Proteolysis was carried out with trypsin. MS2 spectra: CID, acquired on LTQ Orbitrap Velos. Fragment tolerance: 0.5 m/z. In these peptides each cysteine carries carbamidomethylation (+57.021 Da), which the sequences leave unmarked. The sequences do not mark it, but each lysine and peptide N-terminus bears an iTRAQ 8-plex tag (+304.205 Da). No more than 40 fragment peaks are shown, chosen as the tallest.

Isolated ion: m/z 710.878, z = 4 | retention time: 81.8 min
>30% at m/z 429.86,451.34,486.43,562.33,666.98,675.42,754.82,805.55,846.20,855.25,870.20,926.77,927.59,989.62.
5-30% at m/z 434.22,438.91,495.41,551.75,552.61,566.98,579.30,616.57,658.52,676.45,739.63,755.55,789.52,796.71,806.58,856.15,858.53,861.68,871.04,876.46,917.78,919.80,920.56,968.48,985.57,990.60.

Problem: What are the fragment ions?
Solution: 451.34: y1; 579.30: y2; 985.57: y5; 566.98: y6++; 754.82: y9++; 870.20: y11++; 926.77: y12++; 434.22: b1; 562.33: b2; 675.42: b3; 789.52: b4; 876.46: b5; 989.62: b6; 666.98: b9++; 855.25: b12++; 968.48: y5-NH3; 858.53: b5-H2O; 739.63: b10-H2O++; 846.20: b12-H2O++; 616.57: y7++ or b8++; 805.55: y10++ or b11++; 990.60: b6 iso1

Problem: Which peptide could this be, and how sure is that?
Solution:
1) EQLNSLLETYNVFYENQK (prob. 99%)